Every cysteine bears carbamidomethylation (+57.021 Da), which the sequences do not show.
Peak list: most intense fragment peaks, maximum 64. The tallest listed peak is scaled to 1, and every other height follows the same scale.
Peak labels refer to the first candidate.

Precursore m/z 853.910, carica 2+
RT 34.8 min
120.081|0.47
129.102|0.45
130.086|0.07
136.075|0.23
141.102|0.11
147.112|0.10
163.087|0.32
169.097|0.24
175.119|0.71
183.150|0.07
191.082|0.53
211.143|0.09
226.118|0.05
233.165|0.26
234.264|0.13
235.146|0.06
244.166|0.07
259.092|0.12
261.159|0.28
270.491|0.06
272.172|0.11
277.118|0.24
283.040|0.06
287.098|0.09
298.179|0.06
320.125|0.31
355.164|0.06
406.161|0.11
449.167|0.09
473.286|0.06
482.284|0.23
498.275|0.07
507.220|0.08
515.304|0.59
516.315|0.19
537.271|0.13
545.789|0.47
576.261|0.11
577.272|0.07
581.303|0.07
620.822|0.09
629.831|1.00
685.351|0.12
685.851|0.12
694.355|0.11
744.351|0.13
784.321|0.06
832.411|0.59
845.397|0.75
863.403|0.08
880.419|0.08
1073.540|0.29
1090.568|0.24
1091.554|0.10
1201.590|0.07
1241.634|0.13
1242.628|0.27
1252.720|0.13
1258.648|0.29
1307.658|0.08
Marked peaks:
175.119	y1 +R
272.172	y2 +P
515.304	y4 +SR
880.419	y7 +SYD
1090.568	y9 +PL
545.789	y9 2+
581.303	y10 2+ +A
1258.648	y11 +P
629.831	y11 2+
694.355	y12 2+ +E
191.082	b1 +(+43.01)-F
320.125	b2 +E
449.167	b3 +E
498.275	y4-NH3
863.403	y7-NH3
1073.540	y9-NH3
537.271	y9-NH3 2+
1241.634	y11-NH3
620.822	y11-H2O 2+
685.351	y12-H2O 2+
685.851	y12-NH3 2+
163.087	a1
845.397	parent-NH3 2+
141.102	internal PA-CO
169.097	internal PA
183.150	internal PL-CO
211.143	internal PL
259.092	internal EE
298.179	internal PLS
120.081	imm F
136.075	imm Y
Peptide candidates:
- (+43.01)-FEEPAPLSYDSRPR | 99%
Molecular formula: C75H111N21O25
Theoretical neutral mass: 1705.8060 Da
Share of listed intensity explained: 66%
Protein match: Tight junction protein 1 (TJP1, Q07157)
Location: 1132-1145
Species: Homo sapiens
Precursor neutral mass: 1705.805 Da
Order taken from the database: P6-L7, S8-D10, S11-R12

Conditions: The sample comes from Homo sapiens. Peptides were generated by digestion with trypsin. The method of fragmentation was HCD.